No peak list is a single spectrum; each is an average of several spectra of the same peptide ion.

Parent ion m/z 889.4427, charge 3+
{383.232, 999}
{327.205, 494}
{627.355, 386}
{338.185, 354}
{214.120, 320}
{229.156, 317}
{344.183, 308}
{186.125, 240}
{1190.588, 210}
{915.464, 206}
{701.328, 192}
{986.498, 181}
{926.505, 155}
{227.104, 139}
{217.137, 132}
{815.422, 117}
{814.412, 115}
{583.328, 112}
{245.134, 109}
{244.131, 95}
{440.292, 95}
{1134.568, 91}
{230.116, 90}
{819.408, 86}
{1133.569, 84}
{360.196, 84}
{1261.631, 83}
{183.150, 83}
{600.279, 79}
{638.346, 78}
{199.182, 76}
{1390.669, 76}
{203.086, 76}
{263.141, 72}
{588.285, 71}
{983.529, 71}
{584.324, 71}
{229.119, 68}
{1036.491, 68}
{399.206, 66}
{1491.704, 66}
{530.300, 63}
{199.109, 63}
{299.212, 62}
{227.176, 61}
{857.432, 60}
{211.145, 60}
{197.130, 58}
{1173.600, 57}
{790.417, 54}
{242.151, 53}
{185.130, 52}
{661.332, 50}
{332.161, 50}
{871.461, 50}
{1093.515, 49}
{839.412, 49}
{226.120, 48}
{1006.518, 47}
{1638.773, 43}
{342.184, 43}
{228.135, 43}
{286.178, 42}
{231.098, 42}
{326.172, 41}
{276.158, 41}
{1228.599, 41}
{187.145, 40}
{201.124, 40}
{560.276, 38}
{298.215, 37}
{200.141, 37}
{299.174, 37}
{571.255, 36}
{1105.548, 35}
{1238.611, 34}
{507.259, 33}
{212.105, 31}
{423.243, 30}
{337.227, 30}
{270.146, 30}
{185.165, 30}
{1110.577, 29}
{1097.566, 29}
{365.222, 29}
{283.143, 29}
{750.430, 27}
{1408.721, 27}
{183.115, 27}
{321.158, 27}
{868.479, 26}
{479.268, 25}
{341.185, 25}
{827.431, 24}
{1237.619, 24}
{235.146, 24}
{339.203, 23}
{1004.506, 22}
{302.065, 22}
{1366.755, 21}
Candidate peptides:
1. NVLLPSFAN[Deamidated]AFTEAGFATITFDYR [99%]
Molecular formula: C125H180N28O37 | Monoisotopic mass: 2665.3064 Da | Share of listed intensity explained: 35% | Residues the ladder does not order: N1-V2, P5-A10, F21-D22, Y23-R24
Explained peaks: 186.125 a2, 214.120 b2, 286.178 int. ATI, 299.212 a3, 321.158 y2-NH3, 327.205 b3, 332.161 int. PSF, 338.185 y2, 440.292 b4, 600.279 y4, 701.328 y5, 814.412 y6, 815.422 y6 13C, 915.464 y7, 986.498 y8, 1133.569 y9, 1134.568 y9 13C, 1190.588 y10, 1261.631 y11, 1390.669 y12, 1491.704 y13, 1638.773 y14

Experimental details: The biological source of the sample is Escherichia coli. Fragmentation type: HCD.